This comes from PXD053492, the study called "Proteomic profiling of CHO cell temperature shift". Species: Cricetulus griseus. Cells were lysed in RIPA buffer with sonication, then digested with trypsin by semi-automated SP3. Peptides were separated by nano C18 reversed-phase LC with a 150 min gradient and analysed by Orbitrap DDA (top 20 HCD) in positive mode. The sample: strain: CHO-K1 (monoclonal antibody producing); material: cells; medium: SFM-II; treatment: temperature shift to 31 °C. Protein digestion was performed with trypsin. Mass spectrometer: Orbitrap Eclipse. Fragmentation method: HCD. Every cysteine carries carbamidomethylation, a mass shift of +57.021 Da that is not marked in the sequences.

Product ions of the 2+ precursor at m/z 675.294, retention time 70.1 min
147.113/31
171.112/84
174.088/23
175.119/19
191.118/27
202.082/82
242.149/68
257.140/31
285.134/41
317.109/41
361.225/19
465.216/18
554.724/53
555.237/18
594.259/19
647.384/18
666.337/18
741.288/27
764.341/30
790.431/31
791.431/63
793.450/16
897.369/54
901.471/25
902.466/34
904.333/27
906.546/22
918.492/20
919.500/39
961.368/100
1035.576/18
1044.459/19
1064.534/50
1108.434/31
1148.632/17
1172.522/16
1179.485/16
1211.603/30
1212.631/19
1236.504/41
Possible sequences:
1) IGAFGYM[Oxidation]ECSAK, probability 99%
Modifications: oxidation on M7 | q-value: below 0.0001 | Observed mass: 1348.573 Da | Residues whose order the peaks leave open: G5-Y6, C9-A11
Assigned peaks:
147.113/31 y1
171.112/84 b2
174.088/23 unknown
175.119/19 unknown
191.118/27 unknown
202.082/82 unknown
242.149/68 b3
257.140/31 unknown
285.134/41 unknown
317.109/41 unknown
361.225/19 unknown
465.216/18 y4
554.724/53 y9++
555.237/18 unknown
594.259/19 y5
647.384/18 unknown
666.337/18 unknown
741.288/27 y6
764.341/30 unknown
790.431/31 unknown
791.431/63 unknown
793.450/16 unknown
897.369/54 unknown
901.471/25 unknown
902.466/34 unknown
904.333/27 unknown
906.546/22 unknown
918.492/20 unknown
919.500/39 unknown
961.368/100 y8
1035.576/18 unknown
1044.459/19 unknown
1064.534/50 unknown
1108.434/31 y9
1148.632/17 unknown
1172.522/16 unknown
1179.485/16 y10
1211.603/30 unknown
1212.631/19 unknown
1236.504/41 y11